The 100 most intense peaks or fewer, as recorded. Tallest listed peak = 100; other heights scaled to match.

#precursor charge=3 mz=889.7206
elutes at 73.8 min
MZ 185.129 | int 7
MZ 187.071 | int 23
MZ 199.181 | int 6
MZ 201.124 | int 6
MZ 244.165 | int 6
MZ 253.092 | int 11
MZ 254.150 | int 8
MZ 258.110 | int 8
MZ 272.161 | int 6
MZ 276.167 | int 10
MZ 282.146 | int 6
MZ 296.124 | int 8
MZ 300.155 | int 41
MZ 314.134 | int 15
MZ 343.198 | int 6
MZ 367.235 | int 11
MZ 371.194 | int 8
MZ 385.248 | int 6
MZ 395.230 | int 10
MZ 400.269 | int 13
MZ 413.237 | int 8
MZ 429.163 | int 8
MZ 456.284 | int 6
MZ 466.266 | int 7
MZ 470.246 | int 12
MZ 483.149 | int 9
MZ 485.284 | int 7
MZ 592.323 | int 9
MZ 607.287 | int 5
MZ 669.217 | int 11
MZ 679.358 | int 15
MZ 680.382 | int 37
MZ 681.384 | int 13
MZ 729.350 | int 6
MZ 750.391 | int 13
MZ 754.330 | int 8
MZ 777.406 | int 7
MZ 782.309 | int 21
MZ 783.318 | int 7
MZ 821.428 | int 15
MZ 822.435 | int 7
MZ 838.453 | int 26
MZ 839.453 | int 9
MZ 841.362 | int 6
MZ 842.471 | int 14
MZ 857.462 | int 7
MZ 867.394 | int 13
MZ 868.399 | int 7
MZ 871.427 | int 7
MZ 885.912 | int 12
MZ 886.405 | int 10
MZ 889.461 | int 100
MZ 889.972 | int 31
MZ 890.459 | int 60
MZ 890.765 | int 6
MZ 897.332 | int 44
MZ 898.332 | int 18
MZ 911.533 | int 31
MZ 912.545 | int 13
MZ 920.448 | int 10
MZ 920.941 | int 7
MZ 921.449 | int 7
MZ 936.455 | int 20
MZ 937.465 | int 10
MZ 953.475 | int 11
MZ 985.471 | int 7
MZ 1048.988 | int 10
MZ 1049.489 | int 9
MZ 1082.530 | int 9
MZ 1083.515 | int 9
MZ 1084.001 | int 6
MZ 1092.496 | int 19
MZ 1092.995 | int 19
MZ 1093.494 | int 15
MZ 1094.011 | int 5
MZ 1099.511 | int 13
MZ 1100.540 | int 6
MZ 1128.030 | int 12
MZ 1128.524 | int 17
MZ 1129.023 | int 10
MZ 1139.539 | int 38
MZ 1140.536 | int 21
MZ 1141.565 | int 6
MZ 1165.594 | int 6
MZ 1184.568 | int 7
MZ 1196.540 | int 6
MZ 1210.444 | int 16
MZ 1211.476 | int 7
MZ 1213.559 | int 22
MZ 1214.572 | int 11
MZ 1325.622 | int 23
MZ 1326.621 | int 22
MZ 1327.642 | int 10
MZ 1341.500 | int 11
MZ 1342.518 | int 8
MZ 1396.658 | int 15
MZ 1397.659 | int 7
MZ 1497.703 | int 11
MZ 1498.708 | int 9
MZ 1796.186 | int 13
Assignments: y5 592.32; y6 +S 679.36; y7 +A 750.39; y8 +A 821.43; y9 +D 936.46; y10 +Y 1099.51; y11 +N 1213.56; y11(2+) 607.29; y13(2+) +ML 729.35; y16(2+) +PTD 885.91; b2 +HD 253.09; b4 +DD 483.15; b5 +W 669.22; b6 +I 782.31; b7 +D 897.33; b10 +PTD 1210.44; b11 +M 1341.50; y11-NH3 1196.54; y19-H2O(2+) 1084.00; internal DAA 258.11; internal DPT-H2O 296.12; internal DPT 314.13; internal DPTD 429.16; b6 iso1 783.32; y8 iso1 822.44; b7 iso1 898.33; y9 iso1 937.47; y11 iso1 1214.57
Best hit: HDDDWIDPTDMLNYDAASGTMRK (0.99)
Monoisotopic mass: 2666.1377 Da | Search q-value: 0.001 | From protein: Chloride channel CLIC-like protein 1 (CLCC1, Q96S66) | Protein's organism: Homo sapiens | Precursor neutral mass: 2666.140 Da | Specificity: one end was not made by the enzyme

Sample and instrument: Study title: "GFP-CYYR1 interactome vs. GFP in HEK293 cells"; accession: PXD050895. The sample comes from Homo sapiens. GFP-Trap pull-down from transfected HEK293 lysates, on-bead trypsin/LysC digestion, C18 StageTip desalting; nanoLC (50 cm C18, 91 min gradient) on Q Exactive HF-X, data-dependent top-20 HCD, label-free quantification. Sample details: strain: HEK293; material: cell lysate; extract: GFP-Trap affinity pull-down. The peptides result from digestion with trypsin. Acquired on Q Exactive HF-X with HCD.